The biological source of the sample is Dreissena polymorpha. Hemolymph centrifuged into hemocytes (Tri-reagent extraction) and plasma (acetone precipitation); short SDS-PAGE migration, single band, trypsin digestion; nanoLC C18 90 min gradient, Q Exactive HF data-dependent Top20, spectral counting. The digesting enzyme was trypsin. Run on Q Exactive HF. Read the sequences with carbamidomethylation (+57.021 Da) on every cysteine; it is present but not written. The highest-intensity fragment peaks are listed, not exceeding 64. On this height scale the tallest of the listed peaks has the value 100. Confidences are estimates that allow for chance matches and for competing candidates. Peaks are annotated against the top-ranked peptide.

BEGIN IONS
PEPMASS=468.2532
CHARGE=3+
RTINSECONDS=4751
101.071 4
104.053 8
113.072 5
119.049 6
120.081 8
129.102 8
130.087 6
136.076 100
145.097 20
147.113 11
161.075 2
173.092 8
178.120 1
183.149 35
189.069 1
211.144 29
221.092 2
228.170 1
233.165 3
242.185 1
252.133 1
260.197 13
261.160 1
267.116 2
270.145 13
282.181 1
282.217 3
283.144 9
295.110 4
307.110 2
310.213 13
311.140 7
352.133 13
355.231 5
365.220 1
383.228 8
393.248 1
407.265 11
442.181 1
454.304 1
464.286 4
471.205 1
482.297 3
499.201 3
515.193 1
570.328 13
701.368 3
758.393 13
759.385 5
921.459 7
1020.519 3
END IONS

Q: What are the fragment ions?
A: 104.05: immonium M, 120.08: immonium F, 129.10: y1-H2O, 130.09: y1-NH3, 136.08: immonium Y, 145.10: a2, 147.11: y1, 161.08: int GM-CO, 173.09: b2, 183.15: int PI-CO, 189.07: int GM, 211.14: int PI, 221.09: int YG, 233.17: int FL-CO, 242.19: y2-H2O, 252.13: b3-H2O, 260.20: y2, 261.16: int FL, 267.12: int MY-CO, 270.15: b3, 282.18: int API, 283.14: int YF-CO, 295.11: int MY, 310.21: int PIV, 311.14: int YF, 352.13: int YGM, 355.23: a4, 365.22: b4-H2O, 383.23: b4, 407.27: y3, 442.18: int MYF, 454.30: a5, 464.29: b5-H2O, 482.30: b5, 499.20: int GMYF, 515.19: int YGMY, 570.33: y4, 701.37: y5, 758.39: y6, 921.46: y7, 1020.52: y8

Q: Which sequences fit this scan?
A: TAPIVYGMYFLK 99%

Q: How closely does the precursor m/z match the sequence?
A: Calculation gives m/z 468.2528, hence an error of +0.8 ppm.

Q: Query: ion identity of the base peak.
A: It is immonium Y at m/z 136.076: the immonium ion of tyrosine.

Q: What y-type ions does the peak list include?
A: y1, y2, y3, y4, y5, y6, y7 and y8.